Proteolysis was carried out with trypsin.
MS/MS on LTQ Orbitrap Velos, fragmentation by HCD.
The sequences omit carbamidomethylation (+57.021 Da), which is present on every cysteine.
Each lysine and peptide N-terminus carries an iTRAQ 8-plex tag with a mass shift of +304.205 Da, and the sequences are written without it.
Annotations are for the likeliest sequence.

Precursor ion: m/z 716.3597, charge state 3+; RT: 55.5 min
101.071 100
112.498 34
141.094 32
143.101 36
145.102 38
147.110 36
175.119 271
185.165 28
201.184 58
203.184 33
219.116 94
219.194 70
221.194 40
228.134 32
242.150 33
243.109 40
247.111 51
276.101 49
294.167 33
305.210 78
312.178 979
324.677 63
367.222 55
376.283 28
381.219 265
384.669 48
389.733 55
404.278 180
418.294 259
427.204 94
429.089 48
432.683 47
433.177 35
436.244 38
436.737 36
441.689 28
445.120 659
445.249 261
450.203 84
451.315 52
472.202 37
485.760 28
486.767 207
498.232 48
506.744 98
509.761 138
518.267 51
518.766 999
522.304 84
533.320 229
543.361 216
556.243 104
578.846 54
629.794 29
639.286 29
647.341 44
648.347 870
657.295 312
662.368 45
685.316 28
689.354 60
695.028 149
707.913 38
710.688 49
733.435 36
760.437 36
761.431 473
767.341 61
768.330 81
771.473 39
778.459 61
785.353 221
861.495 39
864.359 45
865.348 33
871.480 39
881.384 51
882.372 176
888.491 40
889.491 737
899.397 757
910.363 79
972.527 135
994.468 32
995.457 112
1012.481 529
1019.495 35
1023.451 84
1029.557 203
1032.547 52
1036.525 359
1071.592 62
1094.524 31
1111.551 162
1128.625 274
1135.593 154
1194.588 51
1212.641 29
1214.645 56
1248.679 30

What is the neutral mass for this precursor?
2146.057 Da, from (m/z − 1.00728) × 3.

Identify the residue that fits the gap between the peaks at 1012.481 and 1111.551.
Peak-to-peak difference 99.070; matches valine (V), residue mass 99.068.

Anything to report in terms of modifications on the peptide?
Yes. Modification(s): oxidation on M6.

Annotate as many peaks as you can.
Q immonium: 101.07
y1+: 175.12
internal M[Oxidation]V-CO: 219.12
internal LN: 228.13
internal LQ: 242.15
internal NQ: 243.11
internal M[Oxidation]V: 247.11
internal QM[Oxidation]: 276.10
y2-H2O+: 294.17
whole tag: 305.21
y2+: 312.18
y6-NH3++: 384.67
b1+: 418.29
y3+: 427.20
y7-NH3++: 441.69
y7++: 450.20
internal DDLQ: 472.20
y8-NH3++: 498.23
y8++: 506.74
b2+: 533.32
y4+: 556.24
y10++: 629.79
y5-H2O+: 639.29
b3+: 648.35
y5+: 657.30
y11-NH3++: 685.32
prec-CH4SO+++: 695.03
prec-NH3+++: 710.69
a4+: 733.44
b4+: 761.43
y6-H2O+: 767.34
y6-NH3+: 768.33
y6+: 785.35
a5+: 861.50
b5-H2O+: 871.48
y7-H2O+: 881.38
y7-NH3+: 882.37
b5+: 889.49
y7+: 899.40
b6-CH4SO+: 972.53
y8-H2O+: 994.47
y8-NH3+: 995.46
y8+: 1012.48
b6-NH3+: 1019.50
b6+: 1036.53
b7-CH4SO+: 1071.59
y9-NH3+: 1094.52
y9+: 1111.55
b7+: 1135.59
y10-CH4SO+: 1194.59
b8+: 1248.68

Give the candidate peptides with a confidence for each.
IDDLQM[Oxidation]VLNQTEDHR
Certainty: very high, 99%
Alternative assignments: nothing close

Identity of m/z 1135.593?
Assignment for m/z 1135.593: b7+, i.e. the first 7 residues (IDDLQMV), charge 1+.

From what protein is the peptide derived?
V-type proton ATPase 116 kDa subunit a 1 (Atp6v0a1, P25286, Rattus norvegicus), residues 265 to 279.

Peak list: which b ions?
b1, b2, b3, b4, b5, b6, b7 and b8.